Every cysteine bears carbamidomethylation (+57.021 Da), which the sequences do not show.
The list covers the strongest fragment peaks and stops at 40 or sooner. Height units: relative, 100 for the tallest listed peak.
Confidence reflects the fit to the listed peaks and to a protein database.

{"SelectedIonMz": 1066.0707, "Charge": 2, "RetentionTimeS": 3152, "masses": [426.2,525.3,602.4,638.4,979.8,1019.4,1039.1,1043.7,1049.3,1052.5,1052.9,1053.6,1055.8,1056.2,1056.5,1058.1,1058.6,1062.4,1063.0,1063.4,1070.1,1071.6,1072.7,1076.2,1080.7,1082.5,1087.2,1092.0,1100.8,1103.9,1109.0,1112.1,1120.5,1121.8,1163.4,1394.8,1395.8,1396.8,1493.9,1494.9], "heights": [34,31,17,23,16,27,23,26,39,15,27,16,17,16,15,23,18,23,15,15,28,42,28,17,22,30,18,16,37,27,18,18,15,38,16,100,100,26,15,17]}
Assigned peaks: {"1071.6": "y9", "1394.8": "y12", "1493.9": "y13", "426.2": "b3", "525.3": "b4", "638.4": "b5", "1053.6": "y9-H2O", "1072.7": "y9 isotope", "1395.8": "y12 isotope", "1494.9": "y13 isotope"}
Shortlist:
- FYDVIVPLLPNDIQDEIK (fairly high)
Error: +0.9 ppm
Matched intensity: 38%
Backbone bonds with an ion: 5 of 17
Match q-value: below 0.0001
From protein: Copper amine oxidase-like protein (Nmar_0471, A9A181)
Protein's organism: Nitrosopumilus maritimus
Neutral mass: 2130.127 Da
Residues the ladder does not order: F1-D3, P7-L9, P10-K18

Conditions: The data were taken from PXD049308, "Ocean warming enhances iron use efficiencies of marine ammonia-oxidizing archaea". The biological source of the sample is Nitrosopumilus maritimus SCM1. The sample: strain: SCM1; material: whole cells; medium: trace metal clean medium with 1 mM ammonia. The proteins were cleaved with trypsin. Acquired on Orbitrap Fusion. Expect fragment mass errors of up to 0.5 m/z.